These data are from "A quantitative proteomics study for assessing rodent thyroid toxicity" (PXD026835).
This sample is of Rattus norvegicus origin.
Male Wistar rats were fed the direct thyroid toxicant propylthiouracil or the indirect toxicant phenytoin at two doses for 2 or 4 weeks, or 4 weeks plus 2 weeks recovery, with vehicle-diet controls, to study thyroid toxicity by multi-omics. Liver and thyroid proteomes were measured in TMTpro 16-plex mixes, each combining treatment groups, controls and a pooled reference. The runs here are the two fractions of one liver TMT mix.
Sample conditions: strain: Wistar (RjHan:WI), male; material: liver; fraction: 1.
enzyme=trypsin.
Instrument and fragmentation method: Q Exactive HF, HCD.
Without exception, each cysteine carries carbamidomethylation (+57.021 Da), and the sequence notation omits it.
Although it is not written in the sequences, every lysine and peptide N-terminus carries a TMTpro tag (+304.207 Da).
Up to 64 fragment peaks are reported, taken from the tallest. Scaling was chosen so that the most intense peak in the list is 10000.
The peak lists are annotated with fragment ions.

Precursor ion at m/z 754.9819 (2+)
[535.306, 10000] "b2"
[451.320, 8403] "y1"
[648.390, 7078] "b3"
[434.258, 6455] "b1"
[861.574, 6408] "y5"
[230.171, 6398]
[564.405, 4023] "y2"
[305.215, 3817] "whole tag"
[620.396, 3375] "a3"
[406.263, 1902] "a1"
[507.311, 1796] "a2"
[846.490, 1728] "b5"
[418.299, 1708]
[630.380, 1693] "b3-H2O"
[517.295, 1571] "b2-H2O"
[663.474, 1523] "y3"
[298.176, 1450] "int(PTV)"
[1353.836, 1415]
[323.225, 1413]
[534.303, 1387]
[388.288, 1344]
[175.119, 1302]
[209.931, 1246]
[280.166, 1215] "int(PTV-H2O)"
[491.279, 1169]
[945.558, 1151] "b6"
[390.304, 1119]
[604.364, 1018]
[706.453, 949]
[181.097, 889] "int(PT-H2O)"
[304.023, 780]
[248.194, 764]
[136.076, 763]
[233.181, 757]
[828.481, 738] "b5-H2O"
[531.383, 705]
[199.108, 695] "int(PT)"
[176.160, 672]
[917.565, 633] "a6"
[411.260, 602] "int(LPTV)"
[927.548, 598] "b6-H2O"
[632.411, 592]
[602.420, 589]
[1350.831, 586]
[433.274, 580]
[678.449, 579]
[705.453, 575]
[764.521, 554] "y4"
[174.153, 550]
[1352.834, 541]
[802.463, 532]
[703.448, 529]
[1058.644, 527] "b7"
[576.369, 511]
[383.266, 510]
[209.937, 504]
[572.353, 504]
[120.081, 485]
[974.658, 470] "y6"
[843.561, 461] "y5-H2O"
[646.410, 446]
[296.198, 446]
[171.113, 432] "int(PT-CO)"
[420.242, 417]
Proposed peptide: ETLPTVLK (high, 99%)
Mods: only the fixed ones
Chemical formula: C57[13C]14H123N11[15N]4O19
Calculated mass: 1507.9471 Da
Precursor mass error: +1.4 ppm
Bond coverage: 7 of 7
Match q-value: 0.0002
Measured neutral mass: 1507.949 Da
Stretches of unproven order: none